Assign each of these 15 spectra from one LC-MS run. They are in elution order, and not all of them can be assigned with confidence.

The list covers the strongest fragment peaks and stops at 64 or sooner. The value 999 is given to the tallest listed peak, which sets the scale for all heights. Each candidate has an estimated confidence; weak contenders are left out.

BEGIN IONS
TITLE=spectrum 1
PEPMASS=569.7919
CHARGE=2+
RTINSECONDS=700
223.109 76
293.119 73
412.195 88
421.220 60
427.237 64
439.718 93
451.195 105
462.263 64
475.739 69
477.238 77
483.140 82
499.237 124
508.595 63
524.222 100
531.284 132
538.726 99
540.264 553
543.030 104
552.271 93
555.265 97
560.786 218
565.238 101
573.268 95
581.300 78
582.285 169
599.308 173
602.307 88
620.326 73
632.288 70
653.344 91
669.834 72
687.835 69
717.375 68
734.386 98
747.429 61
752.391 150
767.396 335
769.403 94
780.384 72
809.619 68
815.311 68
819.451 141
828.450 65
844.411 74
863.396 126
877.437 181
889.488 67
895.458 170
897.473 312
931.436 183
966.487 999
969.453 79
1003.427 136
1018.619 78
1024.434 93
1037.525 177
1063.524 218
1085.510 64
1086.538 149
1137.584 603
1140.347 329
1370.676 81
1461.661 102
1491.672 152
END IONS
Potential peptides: {"TAAQNLYEKT": 0.99}
Elemental formula: C49H79N13O18
Matched intensity: 36%
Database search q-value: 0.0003
Peak annotations:
439.718: y7-NH3 2+
540.264: y4
560.786: prec-H2O 2+
581.300: b6-H2O
582.285: b6-NH3
599.308: b6
653.344: y5
767.396: y6
877.437: y7-H2O
895.458: y7
966.487: y8
1037.525: y9

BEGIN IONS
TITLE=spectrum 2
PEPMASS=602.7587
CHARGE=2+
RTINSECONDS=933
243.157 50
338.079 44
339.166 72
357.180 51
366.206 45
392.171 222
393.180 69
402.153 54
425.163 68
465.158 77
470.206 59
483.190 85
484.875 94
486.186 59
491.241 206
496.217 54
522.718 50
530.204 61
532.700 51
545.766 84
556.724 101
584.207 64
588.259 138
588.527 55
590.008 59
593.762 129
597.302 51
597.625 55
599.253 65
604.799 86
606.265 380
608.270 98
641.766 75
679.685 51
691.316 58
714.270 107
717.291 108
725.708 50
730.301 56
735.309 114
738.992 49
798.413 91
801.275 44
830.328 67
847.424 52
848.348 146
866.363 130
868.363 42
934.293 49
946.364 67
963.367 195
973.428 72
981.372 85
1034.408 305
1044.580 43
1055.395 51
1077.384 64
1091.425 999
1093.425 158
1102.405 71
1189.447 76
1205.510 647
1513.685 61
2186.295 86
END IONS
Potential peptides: {"LGAD[-18.0106]MEDVC[+57.0215]GR": 0.70, "LGADME[-18.0106]DVC[+57.0215]GR": 0.10, "LGADMED[-18.0106]VC[+57.0215]GR": 0.05, "anything else": 0.15}
The doubt is over which residue is modified.
Peak annotations under the best match:
339.166: b4
392.171: y3
425.163: y7-NH3 2+
470.206: b5
491.241: y4
588.259: y5-H2O
593.762: prec-H2O 2+
599.253: b6
606.265: y5
714.270: b7
717.291: y6-H2O
735.309: y6
848.348: y7-H2O
866.363: y7
963.367: y8
1034.408: y9
1091.425: y10

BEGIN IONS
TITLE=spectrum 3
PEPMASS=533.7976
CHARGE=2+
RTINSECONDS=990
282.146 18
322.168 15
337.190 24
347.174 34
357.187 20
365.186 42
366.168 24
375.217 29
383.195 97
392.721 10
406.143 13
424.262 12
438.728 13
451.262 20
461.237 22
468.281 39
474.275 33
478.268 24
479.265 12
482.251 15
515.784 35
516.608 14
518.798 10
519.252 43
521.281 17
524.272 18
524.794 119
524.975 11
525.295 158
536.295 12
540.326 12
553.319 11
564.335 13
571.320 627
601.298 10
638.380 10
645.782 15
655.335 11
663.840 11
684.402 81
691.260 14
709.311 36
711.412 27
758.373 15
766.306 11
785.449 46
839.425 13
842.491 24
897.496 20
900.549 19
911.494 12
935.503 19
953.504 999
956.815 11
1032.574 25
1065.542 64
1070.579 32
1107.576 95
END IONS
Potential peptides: {"LQ[-17.0265]GTLPVEAR": 0.70, "anything else": 0.30}
Peak annotations:
282.146: b3
357.187: y3-H2O
365.186: b4-H2O
366.168: b4-NH3
383.195: b4
474.275: y4
478.268: b5-H2O
524.794: prec-H2O 2+
525.295: prec-NH3 2+
553.319: y5-H2O
571.320: y5
684.402: y6
785.449: y7
935.503: y9-H2O
953.504: y9

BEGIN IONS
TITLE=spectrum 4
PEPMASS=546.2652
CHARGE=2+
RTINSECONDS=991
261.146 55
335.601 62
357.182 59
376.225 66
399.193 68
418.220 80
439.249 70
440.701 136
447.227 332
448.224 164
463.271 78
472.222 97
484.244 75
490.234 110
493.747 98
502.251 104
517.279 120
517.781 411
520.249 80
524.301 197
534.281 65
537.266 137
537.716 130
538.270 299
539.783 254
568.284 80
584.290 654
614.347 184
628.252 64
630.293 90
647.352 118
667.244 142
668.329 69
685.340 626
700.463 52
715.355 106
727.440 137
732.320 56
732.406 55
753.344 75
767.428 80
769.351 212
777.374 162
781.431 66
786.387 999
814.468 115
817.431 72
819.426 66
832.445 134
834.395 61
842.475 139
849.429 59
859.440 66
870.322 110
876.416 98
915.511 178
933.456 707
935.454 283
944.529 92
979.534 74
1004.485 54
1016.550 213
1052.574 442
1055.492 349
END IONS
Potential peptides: {"SAFTTHSQGR": 0.99}
Elemental formula: C45H70N16O16
Matched intensity: 37%
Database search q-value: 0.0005
Peak annotations:
447.227: y4
490.234: b5-H2O
493.747: y9-H2O 2+
537.266: prec-H2O 2+
584.290: y5
685.340: y6
732.320: b7
769.351: y7-NH3
786.387: y7
933.456: y8
1004.485: y9

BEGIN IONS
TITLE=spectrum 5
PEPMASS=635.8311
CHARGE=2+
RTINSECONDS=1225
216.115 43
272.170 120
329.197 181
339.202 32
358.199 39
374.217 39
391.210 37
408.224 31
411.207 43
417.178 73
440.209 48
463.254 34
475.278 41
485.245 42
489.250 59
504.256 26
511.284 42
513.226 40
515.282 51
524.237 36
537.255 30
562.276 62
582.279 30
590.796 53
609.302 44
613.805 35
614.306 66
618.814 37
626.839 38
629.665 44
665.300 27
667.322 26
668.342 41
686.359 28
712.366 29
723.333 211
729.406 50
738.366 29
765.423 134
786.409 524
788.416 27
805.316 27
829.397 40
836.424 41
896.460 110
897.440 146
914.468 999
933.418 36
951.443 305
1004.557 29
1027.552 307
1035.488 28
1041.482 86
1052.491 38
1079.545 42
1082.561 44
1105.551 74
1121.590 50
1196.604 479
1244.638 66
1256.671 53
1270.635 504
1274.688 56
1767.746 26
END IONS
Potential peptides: {"[+57.0215]-WLQGSQELPR": 0.40, "anything else": 0.60}
Peak annotations:
216.115: a1
272.170: y2
329.197: a2
485.245: b3
712.366: y6-NH3
786.409: y7
896.460: y8-H2O
897.440: y8-NH3
914.468: y8
1027.552: y9

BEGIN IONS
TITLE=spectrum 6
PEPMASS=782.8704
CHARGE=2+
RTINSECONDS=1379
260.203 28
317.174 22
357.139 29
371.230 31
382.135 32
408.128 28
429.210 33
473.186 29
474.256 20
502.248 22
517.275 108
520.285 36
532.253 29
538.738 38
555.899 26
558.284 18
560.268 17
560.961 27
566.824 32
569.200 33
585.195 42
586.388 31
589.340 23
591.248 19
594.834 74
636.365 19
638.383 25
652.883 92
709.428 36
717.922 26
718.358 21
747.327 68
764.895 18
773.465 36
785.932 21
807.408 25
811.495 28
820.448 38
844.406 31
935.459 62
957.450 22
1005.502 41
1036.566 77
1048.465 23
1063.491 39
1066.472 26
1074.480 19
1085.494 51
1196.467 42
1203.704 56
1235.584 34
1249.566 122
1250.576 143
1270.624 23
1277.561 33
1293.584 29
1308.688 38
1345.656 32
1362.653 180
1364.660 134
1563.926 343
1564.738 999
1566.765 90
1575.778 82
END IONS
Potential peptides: {"MALWEEC[+57.0215]KPC[+57.0215]LK": 0.65, "anything else": 0.35}
Peak annotations:
474.256: a4
502.248: b4
517.275: y4
532.253: y8 2+
1048.465: b8
1063.491: y8
1249.566: y9
1250.576: y9 M+1
1362.653: y10
1564.738: prec

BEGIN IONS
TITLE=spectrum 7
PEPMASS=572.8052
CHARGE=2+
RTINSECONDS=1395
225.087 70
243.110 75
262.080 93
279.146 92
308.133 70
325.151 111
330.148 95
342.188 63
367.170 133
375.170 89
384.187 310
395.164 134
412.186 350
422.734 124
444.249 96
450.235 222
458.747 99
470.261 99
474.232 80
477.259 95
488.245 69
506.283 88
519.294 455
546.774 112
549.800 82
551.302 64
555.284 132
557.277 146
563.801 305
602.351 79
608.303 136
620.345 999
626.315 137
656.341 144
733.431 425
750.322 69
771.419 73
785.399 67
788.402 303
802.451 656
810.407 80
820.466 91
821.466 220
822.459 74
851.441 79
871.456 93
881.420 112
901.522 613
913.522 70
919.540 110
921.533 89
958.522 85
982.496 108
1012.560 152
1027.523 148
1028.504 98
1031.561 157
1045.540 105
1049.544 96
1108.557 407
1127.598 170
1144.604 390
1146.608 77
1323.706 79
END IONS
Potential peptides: {"NQ[-17.0265]VSLTC[+57.0215]LVK": 0.35, "N[-17.0265]QVSLTC[+57.0215]LVK": 0.30, "anything else": 0.35}
The doubt is over which residue is modified.
Peak annotations under the best match:
325.151: b3
375.170: int LTC[+57.0215]
384.187: a4
395.164: b4-NH3
412.186: b4
519.294: y4
563.801: prec-H2O 2+
608.303: b6-H2O
620.345: y5
626.315: b6
733.431: y6
802.451: y7-H2O
820.466: y7
881.420: b8-H2O
901.522: y8-H2O
919.540: y8
1012.560: y9-H2O
1144.604: prec

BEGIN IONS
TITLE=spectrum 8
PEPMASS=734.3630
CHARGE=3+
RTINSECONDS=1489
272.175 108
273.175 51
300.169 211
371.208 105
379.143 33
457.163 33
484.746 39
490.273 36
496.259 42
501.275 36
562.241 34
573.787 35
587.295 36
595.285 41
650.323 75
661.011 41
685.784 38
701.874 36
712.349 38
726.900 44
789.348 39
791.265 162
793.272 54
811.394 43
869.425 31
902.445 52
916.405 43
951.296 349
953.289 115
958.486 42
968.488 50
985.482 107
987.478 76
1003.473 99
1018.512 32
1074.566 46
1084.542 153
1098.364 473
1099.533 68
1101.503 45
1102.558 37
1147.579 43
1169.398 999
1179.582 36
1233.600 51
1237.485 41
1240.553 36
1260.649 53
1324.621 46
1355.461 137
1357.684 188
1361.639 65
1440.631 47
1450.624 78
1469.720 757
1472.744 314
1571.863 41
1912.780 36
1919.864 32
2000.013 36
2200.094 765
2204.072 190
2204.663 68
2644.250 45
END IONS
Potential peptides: {"MRPSTDTITVMVENSH[+57.0215]GLR": 0.25, "MRPSTDTITVMVE[+57.0215]NSHGLR": 0.10, "anything else": 0.65}
The doubt is over which residue is modified.
Peak annotations under the best match:
484.746: y8 2+
650.323: y11 2+
789.348: b7
869.425: y7
902.445: b8
968.488: y8
985.482: b9-H2O
1003.473: b9
1074.566: a10
1084.542: b10-H2O
1099.533: y9
1102.558: b10
1233.600: b11

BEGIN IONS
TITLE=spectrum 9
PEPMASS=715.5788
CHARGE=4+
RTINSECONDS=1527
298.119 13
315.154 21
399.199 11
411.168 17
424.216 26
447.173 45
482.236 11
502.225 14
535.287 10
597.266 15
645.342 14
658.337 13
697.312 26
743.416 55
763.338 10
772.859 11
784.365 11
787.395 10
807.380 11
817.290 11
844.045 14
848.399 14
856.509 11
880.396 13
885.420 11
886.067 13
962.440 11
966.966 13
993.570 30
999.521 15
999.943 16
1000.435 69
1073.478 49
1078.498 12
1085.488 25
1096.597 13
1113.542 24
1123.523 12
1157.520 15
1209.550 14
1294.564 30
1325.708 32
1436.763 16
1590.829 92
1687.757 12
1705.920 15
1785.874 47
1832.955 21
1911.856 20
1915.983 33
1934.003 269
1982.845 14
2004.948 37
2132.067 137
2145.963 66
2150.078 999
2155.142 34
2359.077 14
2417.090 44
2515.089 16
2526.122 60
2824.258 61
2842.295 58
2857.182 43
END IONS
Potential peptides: {"WQEGNVFSC[+57.0215]SVMHEALH[+57.0215]NHYTQK": 0.10, "WQEGNVFSC[+57.0215]SVMH[+57.0215]EALHNHYTQK": 0.10, "WQEGNVFSC[+57.0215]SVMHEALHNH[+57.0215]YTQK": 0.10, "anything else": 0.70}
The doubt is over which residue is modified.
Peak annotations under the best match:
298.119: b2-NH3
658.337: y5-H2O
999.943: y16 2+
1073.478: y17 2+
1294.564: b11
1911.856: y15
2145.963: y17
2359.077: y19

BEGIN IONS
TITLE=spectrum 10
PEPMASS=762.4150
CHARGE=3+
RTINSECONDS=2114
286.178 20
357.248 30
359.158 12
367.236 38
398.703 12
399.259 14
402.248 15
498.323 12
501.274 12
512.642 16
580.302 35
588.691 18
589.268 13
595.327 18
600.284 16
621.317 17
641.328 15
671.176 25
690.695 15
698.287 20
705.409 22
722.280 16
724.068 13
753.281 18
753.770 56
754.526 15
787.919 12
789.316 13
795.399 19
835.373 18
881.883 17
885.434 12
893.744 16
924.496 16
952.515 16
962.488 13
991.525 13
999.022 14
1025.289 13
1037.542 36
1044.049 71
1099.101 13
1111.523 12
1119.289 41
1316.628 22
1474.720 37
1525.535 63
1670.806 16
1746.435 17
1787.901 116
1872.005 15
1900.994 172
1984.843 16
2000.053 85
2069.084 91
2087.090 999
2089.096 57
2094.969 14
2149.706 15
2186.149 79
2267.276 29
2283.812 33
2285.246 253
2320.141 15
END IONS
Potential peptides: {"VVSVLTVLH[+57.0215]QDWLNGKEYK": 0.15, "VVSVLTVLHQDWLNGK[+57.0215]EYK": 0.10, "VVSVLTVLHQD[+57.0215]WLNGKEYK": 0.05, "VVSVLTVLHQDWLNGKE[+57.0215]YK": 0.05, "anything else": 0.65}
The doubt is over which residue is modified.
Peak annotations under the best match:
286.178: b3
367.236: b4-H2O
399.259: int VSVL
498.323: b5
991.525: y16-H2O 2+
1037.542: y8
1044.049: y17 2+
1474.720: y11
1787.901: y14
1900.994: y15
2000.053: y16
2069.084: y17-H2O
2087.090: y17
2186.149: y18

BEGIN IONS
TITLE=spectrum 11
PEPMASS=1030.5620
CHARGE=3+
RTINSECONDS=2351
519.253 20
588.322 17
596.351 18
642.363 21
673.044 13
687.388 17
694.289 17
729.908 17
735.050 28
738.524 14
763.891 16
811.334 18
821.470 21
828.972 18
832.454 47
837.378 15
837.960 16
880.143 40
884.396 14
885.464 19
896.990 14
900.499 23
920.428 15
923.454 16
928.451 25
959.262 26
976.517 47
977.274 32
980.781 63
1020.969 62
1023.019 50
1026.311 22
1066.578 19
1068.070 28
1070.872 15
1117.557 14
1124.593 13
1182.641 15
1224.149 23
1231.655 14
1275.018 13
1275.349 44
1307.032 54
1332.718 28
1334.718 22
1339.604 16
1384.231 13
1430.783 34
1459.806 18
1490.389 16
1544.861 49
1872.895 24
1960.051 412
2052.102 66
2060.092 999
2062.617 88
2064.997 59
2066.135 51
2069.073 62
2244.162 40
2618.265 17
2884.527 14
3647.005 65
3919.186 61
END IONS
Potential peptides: {"LVVATDISTHSLILHDLIPPPVC[+57.0215]RFM[+15.9949]K at M+1": 0.20, "LVVATDISTHSLILHDLIP[+15.9949]PPVC[+57.0215]RFMK at M+1": 0.05, "LVVATDISTHSLILHDLIPP[+15.9949]PVC[+57.0215]RFMK at M+1": 0.05, "LVVATDISTHSLILHDLIPPP[+15.9949]VC[+57.0215]RFMK at M+1": 0.05, "anything else": 0.65}
The doubt is over which residue is modified.
Peak annotations under the best match:
687.388: y11 2+
900.499: b9
1124.593: b11
2052.102: y17

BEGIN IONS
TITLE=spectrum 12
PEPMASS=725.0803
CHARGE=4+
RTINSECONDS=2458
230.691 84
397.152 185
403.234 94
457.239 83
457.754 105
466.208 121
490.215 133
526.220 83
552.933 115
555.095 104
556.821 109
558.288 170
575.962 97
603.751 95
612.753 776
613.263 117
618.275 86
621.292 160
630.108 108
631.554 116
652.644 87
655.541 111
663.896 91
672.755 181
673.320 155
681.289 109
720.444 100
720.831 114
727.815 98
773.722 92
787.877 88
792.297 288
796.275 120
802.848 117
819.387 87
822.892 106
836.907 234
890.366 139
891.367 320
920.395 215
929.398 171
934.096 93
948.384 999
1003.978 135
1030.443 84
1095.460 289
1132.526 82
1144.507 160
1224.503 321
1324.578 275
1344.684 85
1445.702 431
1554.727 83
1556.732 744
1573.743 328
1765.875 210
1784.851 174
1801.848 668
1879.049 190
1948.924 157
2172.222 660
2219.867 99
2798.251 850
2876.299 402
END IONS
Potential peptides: no peptide assigned

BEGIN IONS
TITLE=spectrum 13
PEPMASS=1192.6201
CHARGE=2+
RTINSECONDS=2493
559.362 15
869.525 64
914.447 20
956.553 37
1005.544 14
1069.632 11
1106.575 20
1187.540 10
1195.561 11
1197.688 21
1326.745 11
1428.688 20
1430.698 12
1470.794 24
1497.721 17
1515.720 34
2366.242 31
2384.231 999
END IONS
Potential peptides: {"TASDPLDTLGSEGALSPGGVASLLR": 0.90}
Elemental formula: C101H170N28O38
Matched intensity: 96%
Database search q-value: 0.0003
Peak annotations:
559.362: y5
869.525: y9
914.447: b9
956.553: y10
1005.544: y21 2+
1069.632: y11
1106.575: y23 2+
1187.540: b12
1197.688: y13
1326.745: y14
1428.688: b15
1470.794: y16
1497.721: b16-H2O
1515.720: b16
2384.231: prec

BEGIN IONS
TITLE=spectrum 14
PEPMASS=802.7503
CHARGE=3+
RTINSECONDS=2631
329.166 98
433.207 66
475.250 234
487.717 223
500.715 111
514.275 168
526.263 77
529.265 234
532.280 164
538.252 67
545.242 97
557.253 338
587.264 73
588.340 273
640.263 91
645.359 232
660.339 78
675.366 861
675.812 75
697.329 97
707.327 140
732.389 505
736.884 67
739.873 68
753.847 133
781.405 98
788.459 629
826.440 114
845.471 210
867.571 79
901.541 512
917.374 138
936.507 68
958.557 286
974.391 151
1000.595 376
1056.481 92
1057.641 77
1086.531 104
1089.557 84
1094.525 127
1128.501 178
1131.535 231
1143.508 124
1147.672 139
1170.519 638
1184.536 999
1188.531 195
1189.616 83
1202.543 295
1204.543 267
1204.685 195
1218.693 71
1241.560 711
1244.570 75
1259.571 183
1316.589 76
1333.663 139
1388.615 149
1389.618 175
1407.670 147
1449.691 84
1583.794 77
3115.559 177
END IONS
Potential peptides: {"[+57.0215]-NNNEKDMALTAFVLISLQEAK": 0.25, "NNNEK[+57.0215]DMALTAFVLISLQEAK": 0.20, "NNNEKDM[+57.0215]ALTAFVLISLQEAK": 0.10, "NNNE[+57.0215]KDMALTAFVLISLQEAK": 0.10, "anything else": 0.35}
The doubt is over which residue is modified.
Peak annotations under the best match:
475.250: y4
588.340: y5
640.263: b5-NH3
675.366: y6
788.459: y7
901.541: y8
974.391: b8
1000.595: y9
1086.531: b19-NH3 2+
1147.672: y10
1170.519: b10-H2O
1188.531: b10
1218.693: y11
1241.560: b11-H2O
1259.571: b11
1388.615: b12-H2O
1389.618: b12-NH3

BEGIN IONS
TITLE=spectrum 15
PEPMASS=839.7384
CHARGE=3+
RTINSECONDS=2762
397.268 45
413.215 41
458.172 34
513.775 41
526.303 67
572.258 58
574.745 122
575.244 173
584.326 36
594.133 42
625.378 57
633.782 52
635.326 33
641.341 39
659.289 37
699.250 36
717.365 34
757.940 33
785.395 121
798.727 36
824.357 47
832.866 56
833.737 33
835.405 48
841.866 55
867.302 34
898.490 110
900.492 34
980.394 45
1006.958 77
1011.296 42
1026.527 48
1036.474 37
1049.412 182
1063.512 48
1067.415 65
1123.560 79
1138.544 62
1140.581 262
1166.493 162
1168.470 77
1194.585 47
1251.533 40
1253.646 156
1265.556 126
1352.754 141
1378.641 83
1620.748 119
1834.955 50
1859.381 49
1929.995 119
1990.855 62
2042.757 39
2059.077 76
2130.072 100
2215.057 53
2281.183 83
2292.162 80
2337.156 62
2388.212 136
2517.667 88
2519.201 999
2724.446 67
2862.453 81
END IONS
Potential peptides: unassigned

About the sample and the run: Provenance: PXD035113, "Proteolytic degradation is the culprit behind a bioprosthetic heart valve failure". Derived from Homo sapiens. enzyme=trypsin. Data acquired on maXis.